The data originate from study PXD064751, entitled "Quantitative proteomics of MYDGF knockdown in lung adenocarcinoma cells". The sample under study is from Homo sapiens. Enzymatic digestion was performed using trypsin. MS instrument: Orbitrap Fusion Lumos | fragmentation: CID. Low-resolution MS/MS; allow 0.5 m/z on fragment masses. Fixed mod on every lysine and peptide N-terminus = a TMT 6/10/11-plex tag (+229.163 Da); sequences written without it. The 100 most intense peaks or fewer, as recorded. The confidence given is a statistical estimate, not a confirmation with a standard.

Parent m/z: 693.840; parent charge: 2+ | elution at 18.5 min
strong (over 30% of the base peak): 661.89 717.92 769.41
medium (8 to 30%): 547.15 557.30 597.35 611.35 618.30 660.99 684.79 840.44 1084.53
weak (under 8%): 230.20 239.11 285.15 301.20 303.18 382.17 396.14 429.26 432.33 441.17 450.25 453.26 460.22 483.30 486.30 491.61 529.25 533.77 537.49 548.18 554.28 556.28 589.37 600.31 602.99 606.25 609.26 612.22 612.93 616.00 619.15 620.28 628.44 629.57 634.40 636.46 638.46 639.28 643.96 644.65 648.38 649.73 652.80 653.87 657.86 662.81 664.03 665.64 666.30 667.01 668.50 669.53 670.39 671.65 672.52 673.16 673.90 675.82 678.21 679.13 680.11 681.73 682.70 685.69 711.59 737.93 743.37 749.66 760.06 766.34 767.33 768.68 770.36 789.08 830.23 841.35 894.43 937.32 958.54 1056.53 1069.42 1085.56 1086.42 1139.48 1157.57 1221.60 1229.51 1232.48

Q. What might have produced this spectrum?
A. AQGAPDAPFHM(+15.99) - high, 99%

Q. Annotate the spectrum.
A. 303.18 (y2), 429.26 (b2), 547.15 (y4), 548.18 (y4 M+1), 557.30 (b4), 611.35 (b10++), 618.30 (y5), 619.15 (y5 M+1), 684.79 (precursor-H2O++), 769.41 (b6), 770.36 (b6 M+1), 830.23 (y7), 840.44 (b7), 841.35 (b7 M+1), 958.54 (y9), 1056.53 (a9), 1084.53 (b9), 1085.56 (b9 M+1)

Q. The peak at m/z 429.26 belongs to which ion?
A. The peak at m/z 429.26 belongs to b2, i.e. the first 2 residues (AQ), charge 1+.

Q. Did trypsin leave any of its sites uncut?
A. No.

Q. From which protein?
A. Pleckstrin homology domain-containing family G member 2 (PLEKHG2, Q9H7P9), residues 1376 to 1386.